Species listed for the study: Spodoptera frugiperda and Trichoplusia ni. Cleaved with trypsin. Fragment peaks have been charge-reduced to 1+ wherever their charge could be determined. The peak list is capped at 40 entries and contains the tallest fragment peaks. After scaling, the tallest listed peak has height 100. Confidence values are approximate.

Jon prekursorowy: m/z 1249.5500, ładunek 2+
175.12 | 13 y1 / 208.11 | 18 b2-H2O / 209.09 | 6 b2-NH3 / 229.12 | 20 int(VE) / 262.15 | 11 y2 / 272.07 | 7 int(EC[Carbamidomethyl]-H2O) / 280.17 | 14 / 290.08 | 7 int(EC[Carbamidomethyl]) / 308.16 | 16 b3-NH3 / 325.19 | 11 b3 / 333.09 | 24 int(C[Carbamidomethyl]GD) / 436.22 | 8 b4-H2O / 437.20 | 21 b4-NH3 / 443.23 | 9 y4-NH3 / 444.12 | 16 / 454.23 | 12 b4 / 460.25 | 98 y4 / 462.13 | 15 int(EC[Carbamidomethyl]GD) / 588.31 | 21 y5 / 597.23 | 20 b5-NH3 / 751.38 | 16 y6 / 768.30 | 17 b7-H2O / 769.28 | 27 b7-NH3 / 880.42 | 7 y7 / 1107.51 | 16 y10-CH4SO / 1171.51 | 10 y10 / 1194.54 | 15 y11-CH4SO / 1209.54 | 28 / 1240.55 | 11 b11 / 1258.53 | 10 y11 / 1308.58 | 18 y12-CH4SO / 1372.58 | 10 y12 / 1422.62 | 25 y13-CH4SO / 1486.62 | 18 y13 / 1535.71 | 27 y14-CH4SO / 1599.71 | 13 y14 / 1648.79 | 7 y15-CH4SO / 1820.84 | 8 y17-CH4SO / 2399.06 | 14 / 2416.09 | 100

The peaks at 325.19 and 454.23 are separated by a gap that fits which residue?
The gap equals 129.04 and corresponds to glutamate (E), which has a residue mass of 129.04.

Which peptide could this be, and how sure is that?
QPVEC[Carbamidomethyl]GDILNNSGSM[Oxidation]EYQPTSR (99%)

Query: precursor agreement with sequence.
That is an error of +0.2 ppm, since the calculated m/z is 1249.5498.

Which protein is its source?
Signal transducer and activator of transcription (LOC126910632, A0A9R0E0D9, Spodoptera frugiperda), residues 388 to 409; number of other genes with the same peptide: 3.

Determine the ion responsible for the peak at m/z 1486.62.
m/z 1486.62 is identified as y13, representing the last 13 residues (NNSGSMEYQPTSR), charge 1+.

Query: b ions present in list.
b3, b4 and b11.